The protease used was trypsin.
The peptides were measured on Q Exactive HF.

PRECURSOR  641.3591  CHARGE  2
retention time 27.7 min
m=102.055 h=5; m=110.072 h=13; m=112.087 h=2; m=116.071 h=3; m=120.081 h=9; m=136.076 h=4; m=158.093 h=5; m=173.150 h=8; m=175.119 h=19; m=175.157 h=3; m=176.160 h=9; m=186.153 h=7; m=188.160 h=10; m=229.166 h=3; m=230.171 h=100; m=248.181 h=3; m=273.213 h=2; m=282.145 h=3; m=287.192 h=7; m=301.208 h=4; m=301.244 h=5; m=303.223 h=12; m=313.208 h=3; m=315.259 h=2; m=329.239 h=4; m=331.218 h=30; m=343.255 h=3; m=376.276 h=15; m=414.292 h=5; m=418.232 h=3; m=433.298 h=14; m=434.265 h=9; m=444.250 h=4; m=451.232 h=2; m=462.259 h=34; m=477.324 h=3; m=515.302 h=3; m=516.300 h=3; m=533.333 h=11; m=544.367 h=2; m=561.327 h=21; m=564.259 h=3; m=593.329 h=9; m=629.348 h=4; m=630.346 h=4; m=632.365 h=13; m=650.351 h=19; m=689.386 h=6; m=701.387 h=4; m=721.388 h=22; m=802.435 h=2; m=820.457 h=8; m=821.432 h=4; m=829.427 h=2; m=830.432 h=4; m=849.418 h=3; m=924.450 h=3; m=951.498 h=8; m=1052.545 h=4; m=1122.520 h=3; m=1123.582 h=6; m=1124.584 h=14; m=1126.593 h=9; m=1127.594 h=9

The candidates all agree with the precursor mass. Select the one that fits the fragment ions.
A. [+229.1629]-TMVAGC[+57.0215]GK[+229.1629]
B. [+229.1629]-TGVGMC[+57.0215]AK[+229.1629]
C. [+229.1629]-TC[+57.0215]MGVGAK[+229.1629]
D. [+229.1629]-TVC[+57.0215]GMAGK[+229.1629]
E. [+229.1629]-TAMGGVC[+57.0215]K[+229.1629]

A

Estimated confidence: 99%
What each peak is: tag ion = 230.17 | a1 = 303.22 | b1 = 331.22 | y1 = 376.28 | y2 = 433.30 | a2 = 434.27 | b2-H2O = 444.25 | b2 = 462.26 | a3 = 533.33 | b3 = 561.33 | y3 = 593.33 | b4 = 632.37 | y4 = 650.35 | b5 = 689.39 | y5 = 721.39 | y6 = 820.46 | b6 = 849.42 | y7 = 951.50